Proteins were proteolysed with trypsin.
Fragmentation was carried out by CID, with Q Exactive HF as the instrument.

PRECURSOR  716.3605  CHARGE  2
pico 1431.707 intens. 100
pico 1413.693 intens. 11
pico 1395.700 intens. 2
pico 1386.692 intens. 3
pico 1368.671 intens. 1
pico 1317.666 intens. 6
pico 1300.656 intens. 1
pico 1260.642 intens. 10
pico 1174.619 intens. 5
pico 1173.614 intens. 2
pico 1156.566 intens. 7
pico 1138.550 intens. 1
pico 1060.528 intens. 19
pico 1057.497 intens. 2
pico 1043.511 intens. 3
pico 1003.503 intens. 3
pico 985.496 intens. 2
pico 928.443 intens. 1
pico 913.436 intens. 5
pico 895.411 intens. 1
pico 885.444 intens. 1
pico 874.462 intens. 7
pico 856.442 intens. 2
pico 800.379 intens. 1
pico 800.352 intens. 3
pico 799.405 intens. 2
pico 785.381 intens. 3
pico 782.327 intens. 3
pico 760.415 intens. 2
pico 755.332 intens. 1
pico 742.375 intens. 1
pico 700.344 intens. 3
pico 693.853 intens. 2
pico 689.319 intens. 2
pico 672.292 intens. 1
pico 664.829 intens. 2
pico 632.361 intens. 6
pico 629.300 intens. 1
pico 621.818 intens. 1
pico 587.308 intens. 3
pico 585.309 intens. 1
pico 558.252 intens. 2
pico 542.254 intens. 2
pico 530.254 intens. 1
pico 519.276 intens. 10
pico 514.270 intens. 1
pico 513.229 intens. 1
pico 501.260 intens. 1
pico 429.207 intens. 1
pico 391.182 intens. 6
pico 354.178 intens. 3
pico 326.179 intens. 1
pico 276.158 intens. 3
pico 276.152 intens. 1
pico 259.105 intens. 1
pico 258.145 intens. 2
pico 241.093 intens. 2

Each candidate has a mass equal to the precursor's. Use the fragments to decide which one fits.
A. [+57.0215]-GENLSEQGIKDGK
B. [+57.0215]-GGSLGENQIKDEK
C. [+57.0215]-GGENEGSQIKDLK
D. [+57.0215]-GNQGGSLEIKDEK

[+57.0215]-GGSLGENQIKDEK, labeled B. b and y ions with a match: 3 for A, 19 for B, 3 for C and 8 for D.

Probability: 90%
Ions assigned: [(1431.707, "parent"), (1060.528, "y9"), (519.276, "y4"), (1260.642, "y11"), (874.462, "y7"), (1156.566, "b11"), (632.361, "y5"), (1317.666, "y12"), (391.182, "y3"), (913.436, "b9"), (800.352, "b8"), (354.178, "b4-H2O"), (587.308, "y10++"), (1003.503, "y8"), (276.158, "y2"), (241.093, "b3-H2O"), (760.415, "y6"), (985.496, "y8-H2O"), (558.252, "b6"), (258.145, "y2-H2O"), (1173.614, "y10"), (530.254, "a6"), (259.105, "b3"), (672.292, "b7"), (885.444, "a9"), (1138.550, "b11-H2O"), (621.818, "y11-H2O++"), (429.207, "b5")]